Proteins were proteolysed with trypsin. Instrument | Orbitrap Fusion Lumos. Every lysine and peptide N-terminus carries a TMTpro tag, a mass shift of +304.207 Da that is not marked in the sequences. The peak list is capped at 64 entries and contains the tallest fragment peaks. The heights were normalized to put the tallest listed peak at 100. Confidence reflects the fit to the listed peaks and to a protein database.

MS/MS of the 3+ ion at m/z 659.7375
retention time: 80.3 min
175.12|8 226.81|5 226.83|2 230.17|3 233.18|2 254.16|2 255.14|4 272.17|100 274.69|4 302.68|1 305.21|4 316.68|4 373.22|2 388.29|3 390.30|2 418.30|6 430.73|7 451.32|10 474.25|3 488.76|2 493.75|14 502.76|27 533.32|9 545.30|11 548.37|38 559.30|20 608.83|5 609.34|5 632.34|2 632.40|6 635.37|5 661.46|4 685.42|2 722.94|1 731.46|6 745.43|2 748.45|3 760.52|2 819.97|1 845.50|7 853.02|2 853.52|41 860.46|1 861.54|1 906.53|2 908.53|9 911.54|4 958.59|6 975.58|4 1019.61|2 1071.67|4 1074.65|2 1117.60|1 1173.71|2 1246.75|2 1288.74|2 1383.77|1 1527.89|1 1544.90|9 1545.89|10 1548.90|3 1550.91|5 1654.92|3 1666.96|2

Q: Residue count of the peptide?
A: Peptide length = 12 residues.

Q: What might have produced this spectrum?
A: LDVVNLISKDPR
Confidence: 99%

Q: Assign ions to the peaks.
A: 175.12 [y1], 254.16 [y2-H2O], 255.14 [y2-NH3], 272.17 [y2], 305.21 [tag ion], 390.30 [a1], 418.30 [b1], 533.32 [b2], 635.37 [int(SKD)], 722.94 [y10^2+], 731.46 [b4], 748.45 [int(ISKD)], 845.50 [b5], 853.52 [b10^2+], 906.53 [y5], 958.59 [b6], 1019.61 [y6], 1071.67 [b7], 1246.75 [y8]

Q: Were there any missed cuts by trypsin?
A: After K9; 1 in total.